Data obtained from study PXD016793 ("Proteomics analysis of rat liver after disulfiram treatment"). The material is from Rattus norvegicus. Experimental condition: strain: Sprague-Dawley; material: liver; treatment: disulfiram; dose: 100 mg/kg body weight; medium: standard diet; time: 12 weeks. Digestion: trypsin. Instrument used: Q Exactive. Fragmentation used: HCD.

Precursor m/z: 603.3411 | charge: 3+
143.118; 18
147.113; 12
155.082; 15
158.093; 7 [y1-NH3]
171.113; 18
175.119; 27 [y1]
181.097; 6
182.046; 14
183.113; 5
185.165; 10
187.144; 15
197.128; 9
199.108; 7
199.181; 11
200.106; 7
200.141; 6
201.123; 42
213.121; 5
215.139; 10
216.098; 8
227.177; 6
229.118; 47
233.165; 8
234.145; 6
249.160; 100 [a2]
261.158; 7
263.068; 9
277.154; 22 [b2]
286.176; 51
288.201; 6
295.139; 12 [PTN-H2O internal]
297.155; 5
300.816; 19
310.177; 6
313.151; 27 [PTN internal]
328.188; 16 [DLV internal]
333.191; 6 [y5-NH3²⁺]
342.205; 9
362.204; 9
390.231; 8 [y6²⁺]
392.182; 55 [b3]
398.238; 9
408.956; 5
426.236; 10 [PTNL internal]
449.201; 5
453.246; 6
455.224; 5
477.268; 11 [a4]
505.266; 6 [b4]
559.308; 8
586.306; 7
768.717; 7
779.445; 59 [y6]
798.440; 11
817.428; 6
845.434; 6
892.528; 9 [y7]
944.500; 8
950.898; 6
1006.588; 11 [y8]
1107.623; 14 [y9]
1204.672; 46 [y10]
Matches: {"YIDLVPTNLPH[Carbamidomethyl]LVTR": "65%", "anything else": "35%"}
Neutral mass: 1807.001 Da